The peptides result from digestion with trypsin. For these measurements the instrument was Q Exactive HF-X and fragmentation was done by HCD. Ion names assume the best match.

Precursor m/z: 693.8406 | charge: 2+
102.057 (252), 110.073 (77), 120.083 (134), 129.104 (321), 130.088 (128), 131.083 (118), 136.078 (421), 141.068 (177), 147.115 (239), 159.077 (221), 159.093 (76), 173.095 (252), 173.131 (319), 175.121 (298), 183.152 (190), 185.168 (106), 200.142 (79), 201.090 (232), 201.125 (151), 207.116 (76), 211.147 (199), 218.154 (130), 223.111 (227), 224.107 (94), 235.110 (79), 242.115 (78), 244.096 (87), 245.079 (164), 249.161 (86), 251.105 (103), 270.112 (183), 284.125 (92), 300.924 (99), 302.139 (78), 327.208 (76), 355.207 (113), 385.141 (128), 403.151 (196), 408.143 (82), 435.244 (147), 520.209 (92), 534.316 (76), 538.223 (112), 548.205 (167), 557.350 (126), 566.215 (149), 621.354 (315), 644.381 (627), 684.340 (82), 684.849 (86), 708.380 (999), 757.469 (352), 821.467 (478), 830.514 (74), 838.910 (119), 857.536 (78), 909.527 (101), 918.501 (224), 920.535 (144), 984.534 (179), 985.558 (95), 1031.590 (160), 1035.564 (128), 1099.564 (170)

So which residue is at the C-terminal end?
R (arginine).

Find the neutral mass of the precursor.
1385.667 Da, found by subtracting 1.00728 from the m/z and multiplying the difference by 2.

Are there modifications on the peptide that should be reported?
Yes. Modification entry: oxidation on M11.

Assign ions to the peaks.
175.121 [y1] | 435.244 [y3] | 534.316 [y4] | 621.354 [y5] | 708.380 [y6] | 821.467 [y7] | 984.534 [y8] | 1099.564 [y9] | 159.077 [b2] | 403.151 [b4] | 566.215 [b5] | 557.350 [y5-64] | 644.381 [y6-64] | 757.469 [y7-64] | 920.535 [y8-64] | 1035.564 [y9-64] | 141.068 [b2-18] | 270.112 [b3-18] | 385.141 [b4-18] | 548.205 [b5-18] | 131.083 [a2] | 538.223 [a5] | 408.143 [internal-EDY] | 102.057 [imm. E] | 136.078 [imm. Y]

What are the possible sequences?
GTEDYISSVLM(ox)R - 99%